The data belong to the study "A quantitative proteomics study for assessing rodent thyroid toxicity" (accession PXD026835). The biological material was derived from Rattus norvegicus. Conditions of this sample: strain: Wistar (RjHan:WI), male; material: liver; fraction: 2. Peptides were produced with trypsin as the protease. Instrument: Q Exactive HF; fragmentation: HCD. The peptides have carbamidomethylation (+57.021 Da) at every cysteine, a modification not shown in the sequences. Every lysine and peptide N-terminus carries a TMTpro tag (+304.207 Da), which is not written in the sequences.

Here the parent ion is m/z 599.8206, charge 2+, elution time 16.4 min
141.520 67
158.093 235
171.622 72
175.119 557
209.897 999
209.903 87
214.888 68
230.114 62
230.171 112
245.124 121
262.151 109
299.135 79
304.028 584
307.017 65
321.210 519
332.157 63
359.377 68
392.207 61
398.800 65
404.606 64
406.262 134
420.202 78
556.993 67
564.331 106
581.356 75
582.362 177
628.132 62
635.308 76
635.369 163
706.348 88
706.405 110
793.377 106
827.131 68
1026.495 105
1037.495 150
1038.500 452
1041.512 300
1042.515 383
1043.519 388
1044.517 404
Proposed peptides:
1. TSAAAGSSSR (confidence 0.99)
Modified residues: only the fixed ones
Molecular formula: C41[13C]7H84N14[15N]2O19
Intensity explained: 26%
Bond coverage: 7 of 9
Order not fixed by the main ion series: G6-S8
Annotated peaks:
141.520 67 unassigned
158.093 235 y1-NH3+
171.622 72 unassigned
175.119 557 y1+
209.897 999 unassigned
209.903 87 unassigned
214.888 68 unassigned
230.114 62 int SAA
230.171 112 unassigned
245.124 121 y2-NH3+
262.151 109 y2+
299.135 79 unassigned
304.028 584 unassigned
307.017 65 unassigned
321.210 519 unassigned
332.157 63 y3-NH3+
359.377 68 unassigned
392.207 61 unassigned
398.800 65 unassigned
404.606 64 unassigned
406.262 134 b1+
420.202 78 unassigned
556.993 67 unassigned
564.331 106 b3+
581.356 75 unassigned
582.362 177 unassigned
628.132 62 unassigned
635.308 76 y7+
635.369 163 b4+
706.348 88 y8+
706.405 110 b5+
793.377 106 y9+
827.131 68 unassigned
1026.495 105 unassigned
1037.495 150 unassigned
1038.500 452 unassigned
1041.512 300 unassigned
1042.515 383 unassigned
1043.519 388 unassigned
1044.517 404 unassigned